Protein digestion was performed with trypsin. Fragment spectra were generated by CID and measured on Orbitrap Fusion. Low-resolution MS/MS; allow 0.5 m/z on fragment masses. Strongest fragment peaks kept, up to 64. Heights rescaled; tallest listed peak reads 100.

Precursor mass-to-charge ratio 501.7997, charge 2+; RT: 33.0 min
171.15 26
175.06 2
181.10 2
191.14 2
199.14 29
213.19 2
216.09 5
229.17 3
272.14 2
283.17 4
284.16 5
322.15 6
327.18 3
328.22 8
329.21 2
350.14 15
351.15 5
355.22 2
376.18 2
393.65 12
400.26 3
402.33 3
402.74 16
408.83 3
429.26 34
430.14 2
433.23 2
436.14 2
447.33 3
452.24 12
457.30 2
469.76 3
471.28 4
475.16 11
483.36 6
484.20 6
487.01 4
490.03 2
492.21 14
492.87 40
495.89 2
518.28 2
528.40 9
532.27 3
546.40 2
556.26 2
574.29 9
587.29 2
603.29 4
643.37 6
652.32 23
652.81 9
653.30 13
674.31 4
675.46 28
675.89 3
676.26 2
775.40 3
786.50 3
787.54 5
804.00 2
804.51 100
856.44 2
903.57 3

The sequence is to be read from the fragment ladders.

Precursor (2+) at m/z 501.7997: neutral mass 1001.585 Da.

y-ion ladder, read starting at the C-terminus, from H2O plus a proton (19.018):
y ion 429.26: +410.24 = an unassigned stretch
y ion 528.40: +99.14 = V
y ion 675.46: +147.06 = F
y ion 804.51: +129.05 = E
y ion 903.57: +99.06 = V
From: last y ion; to: whole peptide (MH+); difference: 99.02 = V

b series read N-terminus first; origin at a proton (1.007):
b2 199.14: +198.13 = perhaps P + T, or V + V (order unknown)
b3 328.22: +129.08 = E
b4 475.16: +146.94 = F
b5 574.29: +99.13 = V
b ion 856.44: +282.15 = an unassigned stretch
Going from the last b ion to the whole peptide (MH+ minus water): 128.14 = K/Q

Together the steps give VVEFV<282.15>(K/Q), with each open stretch written as its mass.

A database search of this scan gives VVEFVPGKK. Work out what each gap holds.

PGK weighs 282.169, for the gap of 282.15.
Its calculated mass is 1001.591 Da, and the precursor gives 1001.585.

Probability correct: 0.99
Fragment ions: a2 (171.15) | b2 (199.14) | b3 (328.22) | y7++ (402.74) | y4 (429.26) | y4 M+1 (430.14) | y8++ (452.24) | b4-H2O (457.30) | b4 (475.16) | parent-H2O++ (492.87) | y5 (528.40) | b5 (574.29) | a6 (643.37) | y6 (675.46) | y7-H2O (786.50) | y7-NH3 (787.54) | y7 (804.51) | b8 (856.44) | y8 (903.57)